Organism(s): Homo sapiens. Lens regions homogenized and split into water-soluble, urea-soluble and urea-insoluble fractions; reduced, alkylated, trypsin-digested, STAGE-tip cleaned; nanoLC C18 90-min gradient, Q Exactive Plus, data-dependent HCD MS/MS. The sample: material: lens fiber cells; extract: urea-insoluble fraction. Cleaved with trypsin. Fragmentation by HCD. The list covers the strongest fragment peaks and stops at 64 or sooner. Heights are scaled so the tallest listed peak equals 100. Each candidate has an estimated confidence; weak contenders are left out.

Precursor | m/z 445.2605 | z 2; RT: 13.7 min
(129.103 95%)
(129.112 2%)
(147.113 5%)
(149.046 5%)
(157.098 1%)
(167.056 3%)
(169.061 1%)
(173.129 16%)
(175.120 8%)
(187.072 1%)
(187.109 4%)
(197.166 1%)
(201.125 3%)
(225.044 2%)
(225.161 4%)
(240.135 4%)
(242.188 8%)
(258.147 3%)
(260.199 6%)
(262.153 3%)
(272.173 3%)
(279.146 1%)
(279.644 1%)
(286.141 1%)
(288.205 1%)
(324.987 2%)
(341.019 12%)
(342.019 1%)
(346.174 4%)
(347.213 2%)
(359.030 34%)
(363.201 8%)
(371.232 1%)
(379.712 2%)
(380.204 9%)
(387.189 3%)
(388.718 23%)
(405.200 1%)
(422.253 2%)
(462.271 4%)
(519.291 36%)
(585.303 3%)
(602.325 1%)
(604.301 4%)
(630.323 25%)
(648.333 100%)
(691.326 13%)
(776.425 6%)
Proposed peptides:
1) LKQ[+0.9840]GVTSR (0.99)
Calculated mass: 888.5029 Da | Error: +4.0 ppm | Share of listed intensity explained: 76% | Protein: Gap junction alpha-3 protein (GJA3, Q9Y6H8) | Residues: 230-237 | Organism: Homo sapiens
Matched peaks:
(129.103 95%) internal GV-CO
(129.112 2%) none
(147.113 5%) none
(149.046 5%) none
(157.098 1%) internal GV
(167.056 3%) none
(169.061 1%) none
(173.129 16%) internal VT-CO
(175.120 8%) y1
(187.072 1%) internal Q[+0.9840]G
(187.109 4%) none
(197.166 1%) none
(201.125 3%) internal VT
(225.044 2%) none
(225.161 4%) b2-NH3
(240.135 4%) none
(242.188 8%) b2
(258.147 3%) internal KQ[+0.9840]
(260.199 6%) none
(262.153 3%) y2
(272.173 3%) none
(279.146 1%) none
(279.644 1%) none
(286.141 1%) internal Q[+0.9840]GV
(288.205 1%) none
(324.987 2%) none
(341.019 12%) none
(342.019 1%) none
(346.174 4%) y3-NH3
(347.213 2%) none
(359.030 34%) none
(363.201 8%) y3
(371.232 1%) b3
(379.712 2%) y7-H2O(2+)
(380.204 9%) y7-NH3(2+)
(387.189 3%) internal Q[+0.9840]GVT
(388.718 23%) y7(2+)
(405.200 1%) none
(422.253 2%) none
(462.271 4%) y4
(519.291 36%) y5
(585.303 3%) none
(602.325 1%) none
(604.301 4%) none
(630.323 25%) y6-H2O
(648.333 100%) y6
(691.326 13%) none
(776.425 6%) y7